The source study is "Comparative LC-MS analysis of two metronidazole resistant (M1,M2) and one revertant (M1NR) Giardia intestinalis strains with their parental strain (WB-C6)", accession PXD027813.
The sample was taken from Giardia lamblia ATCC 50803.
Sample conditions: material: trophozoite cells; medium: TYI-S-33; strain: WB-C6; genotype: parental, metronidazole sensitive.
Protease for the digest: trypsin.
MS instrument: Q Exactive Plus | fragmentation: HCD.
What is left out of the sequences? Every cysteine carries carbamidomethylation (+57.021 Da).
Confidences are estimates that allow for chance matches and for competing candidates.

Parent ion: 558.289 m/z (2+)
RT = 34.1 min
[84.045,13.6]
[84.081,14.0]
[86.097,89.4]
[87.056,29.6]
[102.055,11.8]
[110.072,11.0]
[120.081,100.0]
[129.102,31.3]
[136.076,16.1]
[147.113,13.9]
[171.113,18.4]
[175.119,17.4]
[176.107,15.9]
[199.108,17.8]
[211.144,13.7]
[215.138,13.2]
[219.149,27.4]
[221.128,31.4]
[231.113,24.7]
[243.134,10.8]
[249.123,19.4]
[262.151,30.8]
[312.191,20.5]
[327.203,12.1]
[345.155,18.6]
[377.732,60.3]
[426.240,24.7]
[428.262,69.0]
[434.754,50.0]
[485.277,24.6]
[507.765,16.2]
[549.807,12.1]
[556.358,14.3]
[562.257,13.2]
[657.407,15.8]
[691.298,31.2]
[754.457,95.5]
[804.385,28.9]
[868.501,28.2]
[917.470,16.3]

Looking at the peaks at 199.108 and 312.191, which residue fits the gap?
It works out to 113.083, which fits leucine or isoleucine (L/I) (residue mass 113.084).

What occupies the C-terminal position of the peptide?
R, arginine.

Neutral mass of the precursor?
1114.563 Da, calculated as (m/z − 1.00728) × 2.

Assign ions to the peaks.
175.119 [y1], 262.151 [y2], 562.257 [y5], 691.298 [y6], 804.385 [y7], 917.470 [y8], 507.765 [y9++], 199.108 [b2], 312.191 [b3], 171.113 [a2], 84.045 [imm. E-H2O], 86.097 [imm. L/I], 87.056 [imm. N], 102.055 [imm. E]

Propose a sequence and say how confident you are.
TPLIENADSR - 99%

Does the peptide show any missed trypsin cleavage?
The peptide contains none.

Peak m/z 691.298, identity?
m/z 691.298 is due to y6, that is, the last 6 residues (ENADSR), charge 1+.

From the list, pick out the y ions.
y1, y2, y5, y6, y7, y8 and y9.

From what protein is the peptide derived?
Uncharacterized protein (GL50803_0032419, A8BSM8, Giardia intestinalis), residues 143 to 152.